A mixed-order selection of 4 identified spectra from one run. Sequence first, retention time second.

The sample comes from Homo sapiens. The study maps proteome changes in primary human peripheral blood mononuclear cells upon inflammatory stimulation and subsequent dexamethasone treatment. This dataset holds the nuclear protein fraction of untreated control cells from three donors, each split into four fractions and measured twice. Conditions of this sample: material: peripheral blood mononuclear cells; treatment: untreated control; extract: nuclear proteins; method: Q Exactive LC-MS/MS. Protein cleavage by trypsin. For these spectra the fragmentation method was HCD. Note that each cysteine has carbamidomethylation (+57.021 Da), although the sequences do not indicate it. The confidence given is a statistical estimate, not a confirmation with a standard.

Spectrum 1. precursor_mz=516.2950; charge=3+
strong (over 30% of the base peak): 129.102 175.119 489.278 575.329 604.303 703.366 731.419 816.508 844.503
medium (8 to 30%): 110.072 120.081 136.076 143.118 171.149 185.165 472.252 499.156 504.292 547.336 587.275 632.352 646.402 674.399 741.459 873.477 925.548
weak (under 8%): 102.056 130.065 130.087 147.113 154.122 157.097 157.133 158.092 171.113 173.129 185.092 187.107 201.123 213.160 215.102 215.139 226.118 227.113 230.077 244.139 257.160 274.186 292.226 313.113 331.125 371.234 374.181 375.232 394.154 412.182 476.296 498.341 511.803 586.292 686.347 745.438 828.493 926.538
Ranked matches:
1. SRFLAVGLVDNTVR | 0.99
Ions assigned: 120.081 (Imm-F), 129.102 (internal VG-CO), 143.118 (internal AV-CO), 157.097 (internal VG), 158.092 (y1-NH3), 171.113 (internal AV), 173.129 (internal TV-CO), 175.119 (y1), 185.165 (internal LV-CO), 187.107 (internal VD-CO), 201.123 (internal TV), 213.160 (internal LV), 215.102 (internal VD), 227.113 (b2-NH3), 230.077 (internal DN), 244.139 (b2), 257.160 (y2-NH3), 274.186 (y2), 313.113 (internal DNT-H2O), 331.125 (internal DNT), 374.181 (b3-NH3), 375.232 (y3), 472.252 (y4-NH3), 476.296 (a4), 489.278 (y4), 504.292 (b4), 547.336 (a5), 575.329 (b5), 586.292 (y5-H2O), 587.275 (y5-NH3), 604.303 (y5), 646.402 (a6), 674.399 (b6), 686.347 (y6-NH3), 703.366 (y6), 731.419 (b7), 816.508 (a8), 844.503 (b8), 873.477 (y8), 926.538 (b9-NH3)
Retention time: 101.8 min

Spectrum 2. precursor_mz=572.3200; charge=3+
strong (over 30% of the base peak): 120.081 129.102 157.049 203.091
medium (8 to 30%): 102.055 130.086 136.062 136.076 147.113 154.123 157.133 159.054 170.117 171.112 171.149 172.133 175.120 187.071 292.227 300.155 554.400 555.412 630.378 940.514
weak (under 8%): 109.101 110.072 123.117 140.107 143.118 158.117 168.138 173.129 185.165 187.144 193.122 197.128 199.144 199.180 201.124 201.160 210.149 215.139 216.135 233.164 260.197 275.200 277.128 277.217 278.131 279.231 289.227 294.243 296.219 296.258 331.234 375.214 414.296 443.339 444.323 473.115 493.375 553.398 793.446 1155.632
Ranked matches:
1. IGELFSKFYGELALK | 0.99
Ions assigned: 102.055 (Imm-E), 120.081 (Imm-F), 129.102 (y1-H2O), 130.086 (y1-NH3), 136.076 (Imm-Y), 143.118 (a2), 147.113 (y1), 171.112 (b2), 260.197 (y2), 300.155 (b3), 331.234 (y3), 630.378 (y6), 793.446 (y7), 940.514 (y8), 1155.632 (y10)
Retention time: 197.9 min

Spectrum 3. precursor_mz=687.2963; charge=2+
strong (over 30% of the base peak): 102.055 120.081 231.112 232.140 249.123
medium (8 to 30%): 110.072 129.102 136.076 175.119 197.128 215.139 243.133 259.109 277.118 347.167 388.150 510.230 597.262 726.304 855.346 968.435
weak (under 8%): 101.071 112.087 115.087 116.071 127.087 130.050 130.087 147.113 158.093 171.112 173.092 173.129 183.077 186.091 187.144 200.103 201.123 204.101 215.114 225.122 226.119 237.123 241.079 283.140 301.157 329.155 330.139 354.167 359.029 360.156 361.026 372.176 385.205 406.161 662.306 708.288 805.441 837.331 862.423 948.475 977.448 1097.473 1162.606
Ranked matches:
1. EFELEESYN[Deamidated]GR | 0.99
Ions assigned: 102.055 (a1), 112.087 (Imm-R-NH3), 120.081 (Imm-F), 136.076 (Imm-Y), 158.093 (y1-NH3), 175.119 (y1), 215.114 (y2-NH3), 215.139 (internal EL-CO), 225.122 (internal EL-H2O), 232.140 (y2), 243.133 (internal EL), 249.123 (a2), 259.109 (b2-H2O), 277.118 (b2), 329.155 (y3-H2O), 330.139 (y3-NH3), 347.167 (y3), 354.167 (internal ELE-H2O), 372.176 (internal ELE), 388.150 (b3-H2O), 406.161 (b3), 510.230 (y4), 597.262 (y5), 708.288 (y6-H2O), 726.304 (y6), 837.331 (y7-H2O), 855.346 (y7), 968.435 (y8), 1097.473 (y9)
Retention time: 82.6 min

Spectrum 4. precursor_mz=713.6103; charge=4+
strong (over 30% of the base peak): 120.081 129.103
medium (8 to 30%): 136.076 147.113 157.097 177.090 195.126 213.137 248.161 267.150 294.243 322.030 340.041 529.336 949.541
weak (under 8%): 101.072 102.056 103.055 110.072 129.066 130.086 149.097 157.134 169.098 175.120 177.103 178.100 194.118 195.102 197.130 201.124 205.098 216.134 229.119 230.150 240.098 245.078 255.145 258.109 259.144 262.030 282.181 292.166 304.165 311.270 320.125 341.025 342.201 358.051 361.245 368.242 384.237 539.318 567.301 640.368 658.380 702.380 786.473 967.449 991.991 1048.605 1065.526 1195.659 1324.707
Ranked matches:
1. VGFFGSKFGDLDEQEFVYKEPAITK | 0.99
Ions assigned: 101.072 (Imm-Q), 102.056 (Imm-E), 120.081 (Imm-F), 129.103 (a2), 130.086 (y1-NH3), 136.076 (Imm-Y), 147.113 (y1), 157.097 (b2), 169.098 (internal PA), 177.103 (internal GF-CO), 201.124 (internal DL-CO), 205.098 (internal GF), 216.134 (internal SK), 229.119 (internal DL), 230.150 (y2-H2O), 240.098 (internal EQ-H2O), 245.078 (internal DE), 248.161 (y2), 258.109 (internal EQ), 282.181 (internal PAI), 292.166 (internal YK), 304.165 (b3), 320.125 (internal FGD), 361.245 (y3), 529.336 (y5), 640.368 (y6-H2O), 658.380 (y6), 786.473 (y7), 949.541 (y8), 1048.605 (y9), 1324.707 (y11)
Retention time: 170.4 min